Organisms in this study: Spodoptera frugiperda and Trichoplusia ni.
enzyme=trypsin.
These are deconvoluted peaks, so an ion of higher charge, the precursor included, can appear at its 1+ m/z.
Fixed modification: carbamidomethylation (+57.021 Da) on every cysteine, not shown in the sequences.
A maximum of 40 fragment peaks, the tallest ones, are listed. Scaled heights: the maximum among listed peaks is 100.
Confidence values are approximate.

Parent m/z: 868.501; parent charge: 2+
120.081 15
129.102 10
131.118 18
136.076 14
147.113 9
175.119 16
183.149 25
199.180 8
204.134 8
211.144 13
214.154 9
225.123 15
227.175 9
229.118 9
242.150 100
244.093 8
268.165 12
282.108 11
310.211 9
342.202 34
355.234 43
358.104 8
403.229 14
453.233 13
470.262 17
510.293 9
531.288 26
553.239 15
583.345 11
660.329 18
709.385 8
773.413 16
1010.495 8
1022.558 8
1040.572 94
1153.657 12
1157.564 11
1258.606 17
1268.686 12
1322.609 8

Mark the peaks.
147.113 -> y1 | 204.134 -> y2 | 403.229 -> y4 | 531.288 -> y6 | 660.329 -> y7 | 773.413 -> y8 | 1040.572 -> y11 | 1153.657 -> y12 | 1268.686 -> y13 | 242.150 -> b2 | 355.234 -> b3 | 583.345 -> b5 | 129.102 -> y1-H2O | 1022.558 -> y11-H2O | 225.123 -> b2-NH3 | 214.154 -> a2 | 183.149 -> internal-LP-CO | 199.180 -> internal-LL-CO | 211.144 -> internal-LP | 227.175 -> internal-LL | 229.118 -> internal-LD | 268.165 -> internal-LPG | 342.202 -> internal-LLD | 470.262 -> internal-QLLD | 510.293 -> internal-PGIIE

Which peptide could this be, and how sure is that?
  IQLLDLPGIIEGAAQGK	0.99

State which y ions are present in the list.
y1, y2, y4, y6, y7, y8, y11, y12 and y13.